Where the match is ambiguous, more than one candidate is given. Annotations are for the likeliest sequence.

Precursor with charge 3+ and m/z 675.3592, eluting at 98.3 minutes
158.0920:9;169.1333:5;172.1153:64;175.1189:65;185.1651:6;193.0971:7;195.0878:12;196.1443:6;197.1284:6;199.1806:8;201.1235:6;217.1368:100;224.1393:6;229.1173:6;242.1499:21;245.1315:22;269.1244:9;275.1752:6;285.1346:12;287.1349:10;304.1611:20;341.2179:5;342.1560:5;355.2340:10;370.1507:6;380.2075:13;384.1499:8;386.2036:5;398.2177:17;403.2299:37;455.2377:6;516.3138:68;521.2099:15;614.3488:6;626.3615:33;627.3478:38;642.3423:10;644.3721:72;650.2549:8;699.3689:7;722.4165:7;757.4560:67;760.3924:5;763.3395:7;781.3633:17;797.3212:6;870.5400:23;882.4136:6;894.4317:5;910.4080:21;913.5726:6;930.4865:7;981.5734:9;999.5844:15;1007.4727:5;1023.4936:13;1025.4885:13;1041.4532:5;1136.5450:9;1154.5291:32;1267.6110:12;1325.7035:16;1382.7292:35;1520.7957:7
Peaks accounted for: y1 = 175.1189; y2 = 304.1611; y3 = 403.2299; y4 = 516.3138; y5 = 644.3721; y6 = 757.4560; y7 = 870.5400; y8 = 999.5844; y11 = 1325.7035; y12 = 1382.7292; y13^2+ = 760.3924; b2 = 245.1315; b5 = 642.3423; b6 = 699.3689; b9 = 1025.4885; b10 = 1154.5291; b11 = 1267.6110; y1-NH3 = 158.0920; y2-NH3 = 287.1349; y3-NH3 = 386.2036; y5-H2O = 626.3615; y5-NH3 = 627.3478; y8-H2O = 981.5734; b9-H2O = 1007.4727; a2 = 217.1368; a5 = 614.3488; int(HG) = 195.0878; int(VE-CO) = 201.1235; int(VE) = 229.1173; int(LQ) = 242.1499; int(GPN) = 269.1244; int(FH) = 285.1346; int(QLV) = 341.2179; int(FHG) = 342.1560; int(LLQ) = 355.2340; int(GPND) = 384.1499; int(LFH) = 398.2177; int(LFHG) = 455.2377
Putative IDs: {"MILFHGPNDELLQLVER": 0.99}
Modifications: none
Mass error: -0.2 ppm
Share of listed intensity explained: 76%
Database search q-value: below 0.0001
From protein: Glyoxalase/Bleomycin resistance /Dioxygenase superfamily protein (BG04_280, A0A0B6AWT1)
Species: Priestia megaterium
Neutral mass: 2023.056 Da

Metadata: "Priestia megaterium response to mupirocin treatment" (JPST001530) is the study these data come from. The analysed material came from Priestia megaterium NBRC 15308 = ATCC 14581. Proteins were proteolysed with trypsin. Which instrument? Q Exactive.